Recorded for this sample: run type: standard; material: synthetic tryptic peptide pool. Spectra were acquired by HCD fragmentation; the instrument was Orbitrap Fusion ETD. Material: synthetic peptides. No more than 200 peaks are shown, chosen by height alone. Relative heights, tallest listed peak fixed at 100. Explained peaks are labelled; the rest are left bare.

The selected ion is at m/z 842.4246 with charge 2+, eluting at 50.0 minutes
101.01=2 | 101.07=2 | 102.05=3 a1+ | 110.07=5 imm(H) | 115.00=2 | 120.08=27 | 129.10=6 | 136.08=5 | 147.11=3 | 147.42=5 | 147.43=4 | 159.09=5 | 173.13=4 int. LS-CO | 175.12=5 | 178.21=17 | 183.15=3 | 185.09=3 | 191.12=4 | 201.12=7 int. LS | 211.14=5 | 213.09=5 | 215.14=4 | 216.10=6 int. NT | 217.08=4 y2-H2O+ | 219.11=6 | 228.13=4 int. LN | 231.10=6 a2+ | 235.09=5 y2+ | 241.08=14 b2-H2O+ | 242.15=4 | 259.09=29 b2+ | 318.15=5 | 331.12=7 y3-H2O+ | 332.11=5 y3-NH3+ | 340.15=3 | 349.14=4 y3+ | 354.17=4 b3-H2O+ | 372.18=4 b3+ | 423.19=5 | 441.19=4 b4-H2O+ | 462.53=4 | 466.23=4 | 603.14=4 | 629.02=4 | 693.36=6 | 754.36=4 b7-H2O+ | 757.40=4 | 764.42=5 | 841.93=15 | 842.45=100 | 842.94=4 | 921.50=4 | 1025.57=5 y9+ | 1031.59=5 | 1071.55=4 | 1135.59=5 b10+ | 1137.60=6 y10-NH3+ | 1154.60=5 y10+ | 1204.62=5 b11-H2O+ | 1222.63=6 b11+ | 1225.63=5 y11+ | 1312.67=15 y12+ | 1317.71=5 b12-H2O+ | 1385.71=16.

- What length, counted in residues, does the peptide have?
  A total of 15 residues.

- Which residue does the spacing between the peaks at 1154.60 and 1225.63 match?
  The gap is 71.03, which matches alanine (A), residue mass 71.04.

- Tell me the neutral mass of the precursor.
  1682.835 Da, obtained as 2 × (m/z − 1.00728).

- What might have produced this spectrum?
  EELSAELLHLSLNTD
Certainty: almost certain, 99%
Not ruled out: -

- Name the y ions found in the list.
  y2, y3, y9, y10, y11 and y12.

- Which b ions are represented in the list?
  b2, b3, b10 and b11.

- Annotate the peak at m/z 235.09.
  The ion y2+ accounts for m/z 235.09: the last 2 residues (TD), charge 1+.

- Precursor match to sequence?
  The calculated m/z is 842.4254, so the error is -1.0 ppm.